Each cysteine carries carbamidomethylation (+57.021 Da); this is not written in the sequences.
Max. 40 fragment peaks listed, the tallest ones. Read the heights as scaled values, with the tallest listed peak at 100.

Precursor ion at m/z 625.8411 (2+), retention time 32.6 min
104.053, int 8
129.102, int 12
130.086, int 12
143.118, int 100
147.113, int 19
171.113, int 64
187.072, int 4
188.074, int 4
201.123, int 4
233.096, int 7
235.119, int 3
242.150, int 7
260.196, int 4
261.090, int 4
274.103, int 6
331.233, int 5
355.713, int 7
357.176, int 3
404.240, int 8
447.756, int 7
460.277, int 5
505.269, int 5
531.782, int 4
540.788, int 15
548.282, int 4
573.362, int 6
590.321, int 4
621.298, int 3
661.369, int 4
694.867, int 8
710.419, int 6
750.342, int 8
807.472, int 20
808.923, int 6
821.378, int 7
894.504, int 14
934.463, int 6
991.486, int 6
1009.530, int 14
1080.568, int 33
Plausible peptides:
1. AVADSPHLEALK, probability 99%
Modifications: none
Chemical formula: C55H91N15O18
Monoisotopic mass: 1249.6667 Da
Precursor error: +0.8 ppm
Share of listed intensity explained: 86%
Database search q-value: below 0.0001
Protein match: Chaperone protein HtpG (htpG, Q1CZI7)
Taxon: Myxococcus xanthus
Precursor neutral mass: 1249.668 Da
Fragment ions:
104.053, int 8 <?>
129.102, int 12 <y_1-H2O>
130.086, int 12 <y_1-NH3>
143.118, int 100 <a_2>
147.113, int 19 <y_1>
171.113, int 64 <b_2>
187.072, int 4 <internal AD>
188.074, int 4 <?>
201.123, int 4 <?>
233.096, int 7 <?>
235.119, int 3 <internal PH>
242.150, int 7 <b_3>
260.196, int 4 <y_2>
261.090, int 4 <?>
274.103, int 6 <internal ADS>
331.233, int 5 <y_3>
355.713, int 7 <y_6^2+>
357.176, int 3 <b_4>
404.240, int 8 <y_7^2+>
447.756, int 7 <y_8^2+>
460.277, int 5 <y_4>
505.269, int 5 <y_9^2+>
531.782, int 4 <y_10-H2O^2+>
540.788, int 15 <y_10^2+>
548.282, int 4 <internal PHLEA>
573.362, int 6 <y_5>
590.321, int 4 <y_11^2+>
621.298, int 3 <?>
661.369, int 4 <internal PHLEAL>
694.867, int 8 <?>
710.419, int 6 <y_6>
750.342, int 8 <?>
807.472, int 20 <y_7>
808.923, int 6 <?>
821.378, int 7 <?>
894.504, int 14 <y_8>
934.463, int 6 <?>
991.486, int 6 <b_10>
1009.530, int 14 <y_9>
1080.568, int 33 <y_10>

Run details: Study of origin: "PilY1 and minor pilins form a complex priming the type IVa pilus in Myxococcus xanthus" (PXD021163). The sample comes from Myxococcus xanthus DK 1622. The digesting enzyme was trypsin. Note that the instrument was Q Exactive.